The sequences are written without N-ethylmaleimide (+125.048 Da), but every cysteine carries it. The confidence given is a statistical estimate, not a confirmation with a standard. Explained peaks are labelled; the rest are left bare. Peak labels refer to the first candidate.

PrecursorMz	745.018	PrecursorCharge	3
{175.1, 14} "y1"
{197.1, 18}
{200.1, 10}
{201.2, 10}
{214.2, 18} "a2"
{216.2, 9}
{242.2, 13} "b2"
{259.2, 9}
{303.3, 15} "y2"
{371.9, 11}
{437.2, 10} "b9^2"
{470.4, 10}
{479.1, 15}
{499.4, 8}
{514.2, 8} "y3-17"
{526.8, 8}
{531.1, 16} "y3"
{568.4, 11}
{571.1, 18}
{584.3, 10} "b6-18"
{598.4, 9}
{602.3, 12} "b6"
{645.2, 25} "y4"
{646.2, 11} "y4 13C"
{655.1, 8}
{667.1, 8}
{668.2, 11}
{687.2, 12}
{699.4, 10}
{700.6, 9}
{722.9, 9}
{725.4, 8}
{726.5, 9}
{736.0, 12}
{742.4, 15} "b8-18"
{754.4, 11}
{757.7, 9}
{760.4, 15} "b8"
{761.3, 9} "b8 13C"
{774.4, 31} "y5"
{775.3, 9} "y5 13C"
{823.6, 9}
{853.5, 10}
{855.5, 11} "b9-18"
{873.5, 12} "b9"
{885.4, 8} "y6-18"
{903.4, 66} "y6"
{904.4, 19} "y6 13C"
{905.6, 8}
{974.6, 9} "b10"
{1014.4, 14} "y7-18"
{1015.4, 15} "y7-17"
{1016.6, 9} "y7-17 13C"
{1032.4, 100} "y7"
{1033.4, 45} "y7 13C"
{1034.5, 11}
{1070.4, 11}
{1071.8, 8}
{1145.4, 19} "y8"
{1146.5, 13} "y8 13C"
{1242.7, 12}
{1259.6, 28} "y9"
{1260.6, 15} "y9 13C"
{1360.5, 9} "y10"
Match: QLSSSVTGLTNIEEENCQR, 99%
Theoretical neutral mass: 2232.0328 Da
Explained intensity: 65%
Bond coverage: 13 of 18

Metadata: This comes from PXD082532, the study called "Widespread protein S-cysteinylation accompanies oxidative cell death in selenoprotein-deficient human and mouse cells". The study covers Homo sapiens and Mus musculus. Recorded for this sample: extract: in-gel tryptic digest. Proteins were proteolysed with trypsin. Instrument: Orbitrap Fusion Lumos, HCD. Expect fragment mass errors of up to 0.5 m/z.